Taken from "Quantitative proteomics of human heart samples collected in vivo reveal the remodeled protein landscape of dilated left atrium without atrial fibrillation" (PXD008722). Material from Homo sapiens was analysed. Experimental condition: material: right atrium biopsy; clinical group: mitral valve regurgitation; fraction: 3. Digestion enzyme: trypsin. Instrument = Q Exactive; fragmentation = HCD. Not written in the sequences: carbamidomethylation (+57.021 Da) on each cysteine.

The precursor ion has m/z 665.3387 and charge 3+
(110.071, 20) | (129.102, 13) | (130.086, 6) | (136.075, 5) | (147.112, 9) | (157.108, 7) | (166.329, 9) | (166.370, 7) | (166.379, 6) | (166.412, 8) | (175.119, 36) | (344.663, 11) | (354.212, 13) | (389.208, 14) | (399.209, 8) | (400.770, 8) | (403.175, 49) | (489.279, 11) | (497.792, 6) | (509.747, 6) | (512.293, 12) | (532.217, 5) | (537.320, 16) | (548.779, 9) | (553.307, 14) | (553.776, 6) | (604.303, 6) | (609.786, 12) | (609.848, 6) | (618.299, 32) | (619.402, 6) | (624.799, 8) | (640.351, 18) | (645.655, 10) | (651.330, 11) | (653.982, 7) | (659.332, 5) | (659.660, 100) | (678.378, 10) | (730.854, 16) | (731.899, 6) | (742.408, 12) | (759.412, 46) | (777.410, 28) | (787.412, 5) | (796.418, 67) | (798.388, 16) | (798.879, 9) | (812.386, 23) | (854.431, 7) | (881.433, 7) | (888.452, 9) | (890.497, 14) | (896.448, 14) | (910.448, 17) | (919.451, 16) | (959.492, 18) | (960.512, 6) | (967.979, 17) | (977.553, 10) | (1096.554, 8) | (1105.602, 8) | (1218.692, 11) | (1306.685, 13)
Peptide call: RMDERPIHAEPQYPVR
Match confidence: 99%
Mods: none
Chemical formula: C86H136N28O25S
Calculated mass: 1992.9952 Da
Intensity explained: 60%
Backbone bonds with an ion: 11 of 15
From protein: Cadherin-2 (CDH2, P19022)
Protein's organism: Homo sapiens
Measured neutral mass: 1992.994 Da
Residues the ladder does not order: M2-D3, P6-I7, P11-Q12, P14-V15
Peak assignments:
m/z 110.071: immonium H
m/z 136.075: immonium Y
m/z 157.108: y1-H2O
m/z 175.119: y1
m/z 344.663: b5 2+
m/z 354.212: y3-NH3
m/z 403.175: b3
m/z 509.747: b8-NH3 2+
m/z 532.217: b4
m/z 548.779: y9 2+
m/z 553.776: b9 2+
m/z 609.786: b10-NH3 2+
m/z 618.299: b10 2+
m/z 659.332: p-H2O 3+
m/z 659.660: p-NH3 3+
m/z 730.854: b12 2+
m/z 731.899: y12 2+
m/z 759.412: y6
m/z 787.412: y13-H2O 2+
m/z 796.418: y13 2+
m/z 812.386: b13 2+
m/z 881.433: b7-NH3
m/z 888.452: y7
m/z 910.448: b15 2+
m/z 919.451: y15 2+
m/z 959.492: y8
m/z 1096.554: y9
m/z 1306.685: y11
Further peaks fit a co-eluting peptide: HRLVLTQEQLHQLHSR, charge 3, m/z 665.70; its peaks: y3 399.209, y4 512.293, b5 619.402, y5 640.351, y6 777.410, y7 890.497, b8 977.553, b9 1105.602, b10 1218.692